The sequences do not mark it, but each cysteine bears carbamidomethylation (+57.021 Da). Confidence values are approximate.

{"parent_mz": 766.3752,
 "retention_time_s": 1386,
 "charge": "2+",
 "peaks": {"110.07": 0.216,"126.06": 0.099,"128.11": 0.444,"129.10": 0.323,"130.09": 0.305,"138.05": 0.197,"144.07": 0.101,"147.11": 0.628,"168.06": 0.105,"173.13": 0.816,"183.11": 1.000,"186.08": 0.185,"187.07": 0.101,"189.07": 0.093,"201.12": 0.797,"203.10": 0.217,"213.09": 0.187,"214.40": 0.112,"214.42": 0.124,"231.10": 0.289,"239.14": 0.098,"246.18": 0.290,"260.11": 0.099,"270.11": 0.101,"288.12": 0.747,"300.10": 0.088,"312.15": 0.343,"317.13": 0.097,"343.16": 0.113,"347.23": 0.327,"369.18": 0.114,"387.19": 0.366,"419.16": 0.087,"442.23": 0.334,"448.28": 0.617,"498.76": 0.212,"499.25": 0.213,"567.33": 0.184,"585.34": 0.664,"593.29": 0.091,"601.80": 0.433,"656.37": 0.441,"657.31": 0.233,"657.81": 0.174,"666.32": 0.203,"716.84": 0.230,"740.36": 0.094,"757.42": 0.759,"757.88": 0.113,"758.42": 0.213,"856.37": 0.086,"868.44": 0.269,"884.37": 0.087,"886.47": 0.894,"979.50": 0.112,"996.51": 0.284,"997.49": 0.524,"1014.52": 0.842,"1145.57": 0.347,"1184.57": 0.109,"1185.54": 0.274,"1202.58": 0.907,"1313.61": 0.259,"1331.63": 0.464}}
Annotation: 183.11: b2-H2O, 1202.58: y11, 886.47: y8, 1014.52: y9, 173.13: a2, 201.12: b2, 757.42: y7, 288.12: int TEG, 585.34: y5, 147.11: y1, 448.28: y4, 997.49: y9-NH3, 1331.63: y12, 656.37: y6, 601.80: y11++, 387.19: b4, 1145.57: y10, 312.15: b3-H2O, 347.23: y3, 129.10: y1-H2O, 130.09: y1-NH3, 246.18: y2, 231.10: int TE, 996.51: y9-H2O, 1313.61: y12-H2O, 657.31: y12-H2O++, 716.84: y13++, 203.10: int TT, 110.07: imm H, 499.25: y9-NH3++, 498.76: y9-H2O++, 666.32: y12++, 213.09: int TE-H2O, 567.33: y5-H2O, 657.81: y12-NH3++, 369.18: b4-H2O, 1184.57: y11-H2O, 187.07: int EG, 270.11: int TEG-H2O, 260.11: int MQ, 317.13: int GMQ, 189.07: int GM, 419.16: int TEGM
Candidate: VTEGMQQ(deam)TAHTTVK
Certainty: 0.98
Competing matches: none found
Mods: deamidation on Q7 | Formula: C63H106N18O24S | Precursor mass error: +0.7 ppm | Matched intensity: 83% | Bond coverage: 13 of 13 | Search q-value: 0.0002 | Protein: Vitellogenin domain-containing protein (DPMN_192633, A0A9D4BFA6) | Protein positions: 1264-1277 | Protein's organism: Dreissena polymorpha | Precursor neutral mass: 1530.736 Da | Order not shown by the fragments: none

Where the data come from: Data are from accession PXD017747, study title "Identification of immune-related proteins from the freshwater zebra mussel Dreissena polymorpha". The sample material stems from Dreissena polymorpha. Protein digestion was performed with trypsin. Data acquired on Q Exactive HF.